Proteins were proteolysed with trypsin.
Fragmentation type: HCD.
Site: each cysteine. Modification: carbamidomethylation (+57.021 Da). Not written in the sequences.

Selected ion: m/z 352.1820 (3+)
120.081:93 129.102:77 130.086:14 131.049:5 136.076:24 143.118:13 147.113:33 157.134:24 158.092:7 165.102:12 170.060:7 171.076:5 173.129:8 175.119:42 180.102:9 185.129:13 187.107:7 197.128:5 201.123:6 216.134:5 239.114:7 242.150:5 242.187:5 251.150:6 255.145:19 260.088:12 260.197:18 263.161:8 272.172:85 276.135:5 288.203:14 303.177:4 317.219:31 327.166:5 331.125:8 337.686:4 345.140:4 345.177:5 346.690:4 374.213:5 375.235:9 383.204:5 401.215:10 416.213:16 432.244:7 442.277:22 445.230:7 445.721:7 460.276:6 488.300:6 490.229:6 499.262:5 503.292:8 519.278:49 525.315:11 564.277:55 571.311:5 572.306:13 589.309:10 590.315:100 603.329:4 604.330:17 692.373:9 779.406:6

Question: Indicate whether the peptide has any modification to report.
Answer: None to report.

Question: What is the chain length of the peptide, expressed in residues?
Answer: A total of 8 residues.

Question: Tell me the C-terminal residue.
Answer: R = arginine.

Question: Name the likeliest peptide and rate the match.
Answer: FQSKYEPR, 99%

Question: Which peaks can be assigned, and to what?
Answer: 120.081 (F immonium), 136.076 (Y immonium), 158.092 (y1-NH3), 175.119 (y1), 255.145 (y2-NH3), 272.172 (y2), 276.135 (b2), 337.686 (y5-H2O++), 346.690 (y5++), 383.204 (y3-H2O), 401.215 (y3), 445.230 (y7-H2O++), 445.721 (y7-NH3++), 564.277 (y4), 692.373 (y5), 779.406 (y6)

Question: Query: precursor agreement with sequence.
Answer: The calculated value is m/z 352.1821, and the resulting error is -0.2 ppm.

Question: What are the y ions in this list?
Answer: y1, y2, y3, y4, y5 and y6.

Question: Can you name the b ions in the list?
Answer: b2.

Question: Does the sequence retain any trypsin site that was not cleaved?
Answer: The missed-cleavage count is 1, with no cut after K4.